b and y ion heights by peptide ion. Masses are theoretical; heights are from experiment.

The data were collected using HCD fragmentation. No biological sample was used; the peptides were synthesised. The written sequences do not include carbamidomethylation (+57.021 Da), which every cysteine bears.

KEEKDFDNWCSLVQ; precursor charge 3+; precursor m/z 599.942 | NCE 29
147.076 = 100% <y1>
246.145 = 23% <y2>
258.145 = 2% <b2>
387.187 = 3% <b3>
515.282 = 2% <b4>
596.767 = 3% <b9 2+>
630.309 = 2% <b5>
676.782 = 5% <b10 2+>
720.298 = 14% <b11 2+>
776.840 = 15% <b12 2+>
892.405 = 3% <b7>
1006.448 = 3% <b8>
1192.527 = 2% <b9>

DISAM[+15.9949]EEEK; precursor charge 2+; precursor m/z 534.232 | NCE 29
147.113 = 4% <y1>
229.118 = 24% <b2>
276.155 = 4% <y2>
316.150 = 5% <b3>
341.142 = 2% <y5 2+>
376.660 = 1% <y6 2+>
387.187 = 1% <b4>
405.198 = 2% <y3>
420.176 = 10% <y7 2+>
476.718 = 2% <y8 2+>
534.241 = 17% <y4>
681.276 = 10% <y5>
752.313 = 14% <y6>
839.345 = 100% <y7>

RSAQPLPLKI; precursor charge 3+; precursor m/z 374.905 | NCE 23
132.102 = 6% <y1>
222.122 = 15% <b4 2+>
235.670 = 4% <y4 2+>
244.140 = 9% <b2>
260.197 = 18% <y2>
270.648 = 12% <b5 2+>
315.178 = 8% <b3>
340.739 = 3% <y6 2+>
373.281 = 3% <y3>
443.236 = 100% <b4>
470.334 = 59% <y4>
496.306 = 12% <b9 2+>
540.289 = 1% <b5>
583.418 = 1% <y5>
653.373 = 2% <b6>
680.471 = 6% <y6>

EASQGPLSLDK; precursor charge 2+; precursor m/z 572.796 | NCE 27
147.113 = 14% <y1>
201.087 = 19% <b2>
262.140 = 18% <y2>
288.119 = 4% <b3>
336.700 = 2% <y6 2+>
375.224 = 15% <y3>
416.178 = 3% <b4>
429.240 = 10% <y8 2+>
462.256 = 42% <y4>
472.756 = 25% <y9 2+>
473.199 = 2% <b5>
508.275 = 6% <y10 2+>
575.340 = 3% <y5>
672.393 = 36% <y6>
683.336 = 3% <b7>
729.414 = 100% <y7>
857.473 = 11% <y8>
944.505 = 25% <y9>
1015.542 = 2% <y10>

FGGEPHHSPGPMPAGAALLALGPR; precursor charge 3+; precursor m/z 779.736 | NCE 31
175.119 = 4% <y1>
205.097 = 8% <b2>
262.119 = 9% <b3>
272.172 = 5% <y2>
329.193 = 16% <y3>
391.161 = 10% <b4>
425.186 = 7% <b8 2+>
442.277 = 13% <y4>
473.712 = 1% <b9 2+>
488.214 = 4% <b5>
502.223 = 42% <b10 2+>
513.314 = 31% <y5>
550.749 = 40% <b11 2+>
553.838 = 32% <y12 2+>
616.269 = 36% <b12 2+>
619.358 = 1% <y13 2+>
625.273 = 6% <b6>
626.398 = 35% <y6>
664.796 = 5% <b13 2+>
700.314 = 8% <b14 2+>
728.825 = 8% <b15 2+>
739.482 = 31% <y7>
744.921 = 6% <y16 2+>
762.332 = 14% <b7>
764.344 = 13% <b16 2+>
788.437 = 2% <y17 2+>
799.862 = 13% <b17 2+>
810.520 = 36% <y8>
849.364 = 30% <b8>
856.404 = 6% <b18 2+>
881.557 = 16% <y9>
912.946 = 1% <b19 2+>
925.496 = 1% <y19 2+>
938.578 = 65% <y10>
946.417 = 2% <b9>
974.023 = 4% <y20 2+>
1003.438 = 31% <b10>
1009.615 = 38% <y11>
1095.565 = 1% <y23 2+>
1100.491 = 1% <b11>
1106.668 = 100% <y12>
1231.531 = 26% <b12>
1237.708 = 6% <y13>
1334.761 = 1% <y14>
1391.783 = 1% <y15>
1488.836 = 3% <y16>
1575.868 = 1% <y17>

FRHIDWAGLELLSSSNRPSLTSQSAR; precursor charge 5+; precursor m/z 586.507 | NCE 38
175.119 = 15% <y1>
221.121 = 1% <b3 2+>
246.156 = 2% <y2>
274.643 = 1% <y5 2+>
304.177 = 3% <b2>
333.188 = 7% <y3>
335.177 = 5% <b5 2+>
406.218 = 1% <y11 3+>
428.217 = 9% <b6 2+>
441.236 = 6% <b3>
461.247 = 6% <y4>
463.735 = 15% <b7 2+>
464.239 = 7% <y13 3+>
473.751 = 1% <y9 2+>
492.246 = 50% <b8 2+>
493.250 = 8% <y14 3+>
548.279 = 10% <y5>
548.788 = 19% <b9 2+>
551.802 = 2% <y10 2+>
554.320 = 6% <b4>
608.823 = 4% <y11 2+>
613.309 = 27% <b10 2+>
649.326 = 9% <y6>
652.339 = 18% <y12 2+>
669.347 = 21% <b5>
669.851 = 4% <b11 2+>
695.855 = 30% <y13 2+>
739.371 = 100% <y14 2+>
762.410 = 2% <y7>
795.913 = 19% <y15 2+>
849.442 = 2% <y8>
852.455 = 3% <y16 2+>
855.426 = 6% <b6>
926.463 = 6% <b7>
946.495 = 18% <y9>
983.485 = 24% <b8>
1096.569 = 5% <b9>
1225.611 = 8% <b10>

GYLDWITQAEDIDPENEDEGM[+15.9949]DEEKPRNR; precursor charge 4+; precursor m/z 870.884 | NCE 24
175.119 = 5% <y1>
221.092 = 20% <b2>
334.176 = 13% <b3>
449.203 = 11% <b4>
464.752 = 4% <y7 2+>
635.282 = 25% <b5>
654.282 = 100% <y16 3+>
688.815 = 12% <y11 2+>
692.624 = 17% <y17 3+>
746.328 = 11% <y12 2+>
748.366 = 34% <b6>
810.850 = 11% <y13 2+>
835.354 = 17% <y21 3+>
867.871 = 22% <y14 2+>
878.040 = 9% <y22 3+>
911.723 = 30% <y23 3+>
949.418 = 29% <y24 3+>
977.473 = 14% <b8>
980.919 = 90% <y16 2+>
1038.432 = 41% <y17 2+>
1152.488 = 11% <y19 2+>
1520.690 = 10% <b13>

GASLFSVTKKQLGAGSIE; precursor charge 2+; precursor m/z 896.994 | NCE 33
129.066 = 16% <b2>
148.060 = 13% <y1>
216.098 = 100% <b3>
261.145 = 26% <y2>
329.182 = 33% <b4>
476.250 = 12% <b5>
533.257 = 8% <y6>
563.282 = 5% <b6>
574.327 = 2% <b11 2+>
615.856 = 2% <y12 2+>
630.869 = 2% <b12 2+>
646.341 = 9% <y7>
659.372 = 9% <y13 2+>
659.380 = 9% <b13 2+>
662.351 = 4% <b7>
694.898 = 2% <b14 2+>
723.409 = 2% <b15 2+>
732.906 = 5% <y14 2+>
763.398 = 2% <b8>
766.925 = 4% <b16 2+>
774.399 = 5% <y8>
789.448 = 2% <y15 2+>
823.467 = 3% <b17 2+>
832.965 = 4% <y16 2+>
891.493 = 3% <b9>
902.494 = 18% <y9>
1019.588 = 8% <b10>
1030.589 = 11% <y10>
1131.637 = 24% <y11>
1147.647 = 7% <b11>
1230.705 = 10% <y12>
1260.731 = 7% <b12>
1317.737 = 30% <y13>
1317.753 = 30% <b13>
1388.790 = 3% <b14>
1445.811 = 1% <b15>
1464.806 = 12% <y14>

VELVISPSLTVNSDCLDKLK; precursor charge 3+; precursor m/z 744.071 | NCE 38
147.113 = 10% <y1>
229.118 = 100% <b2>
260.197 = 8% <y2>
342.202 = 44% <b3>
388.292 = 9% <y3>
441.271 = 4% <b4>
503.319 = 5% <y4>
616.403 = 3% <y5>
776.433 = 9% <y6>
795.414 = 8% <y14 2+>
838.930 = 6% <y15 2+>
891.460 = 4% <y7>
978.492 = 10% <y8>
1092.535 = 19% <y9>
1191.604 = 10% <y10>
1292.651 = 13% <y11>
1492.768 = 5% <y13>
1589.820 = 5% <y14>

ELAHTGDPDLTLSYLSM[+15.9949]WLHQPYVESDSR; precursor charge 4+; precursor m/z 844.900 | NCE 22
175.119 = 1% <y1>
262.151 = 5% <y2>
346.664 = 3% <y6 2+>
377.178 = 2% <y3>
451.230 = 2% <b4>
464.210 = 6% <y4>
468.707 = 2% <b9 2+>
476.722 = 5% <y8 2+>
525.249 = 14% <b10 2+>
540.751 = 2% <y9 2+>
575.772 = 36% <b11 2+>
593.253 = 15% <y5>
609.281 = 44% <y10 2+>
621.961 = 3% <y15 3+>
632.314 = 18% <b12 2+>
665.823 = 7% <y11 2+>
675.830 = 31% <b13 2+>
676.316 = 28% <y16 3+>
692.321 = 17% <y6>
705.326 = 4% <y17 3+>
724.326 = 4% <b7>
743.021 = 7% <y18 3+>
757.362 = 12% <b14 2+>
758.863 = 14% <y12 2+>
776.704 = 7% <y19 3+>
809.055 = 5% <b21 3+>
813.904 = 19% <b15 2+>
814.398 = 18% <y20 3+>
832.380 = 26% <y13 2+>
841.406 = 22% <b22 3+>
855.384 = 5% <y7>
857.420 = 9% <b16 2+>
875.896 = 85% <y14 2+>
885.092 = 2% <y22 3+>
895.760 = 4% <b23 3+>
930.938 = 4% <b17 2+>
932.438 = 75% <y15 2+>
936.406 = 13% <b9>
952.437 = 8% <y8>
1013.970 = 54% <y16 2+>
1023.977 = 7% <b18 2+>
1049.490 = 22% <b10>
1057.486 = 100% <y17 2+>
1080.520 = 15% <b19 2+>
1114.028 = 18% <y18 2+>
1150.537 = 13% <b11>
1164.552 = 10% <y19 2+>
1213.078 = 6% <b21 2+>
1263.622 = 5% <b12>
1343.136 = 2% <b23 2+>
1350.654 = 3% <b13>

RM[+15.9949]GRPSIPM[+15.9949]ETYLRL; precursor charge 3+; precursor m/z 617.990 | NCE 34
132.102 = 38% <y1>
259.137 = 29% <b4 2+>
288.203 = 16% <y2>
351.179 = 20% <b6 2+>
401.287 = 8% <y3>
407.721 = 18% <b7 2+>
519.768 = 100% <y8 2+>
564.350 = 45% <y4>
594.287 = 14% <b10 2+>
644.810 = 30% <b11 2+>
665.398 = 66% <y5>
726.342 = 40% <b12 2+>
774.914 = 24% <y13 2+>
782.884 = 14% <b13 2+>
794.441 = 59% <y6>
941.476 = 16% <y7>
1038.529 = 52% <y8>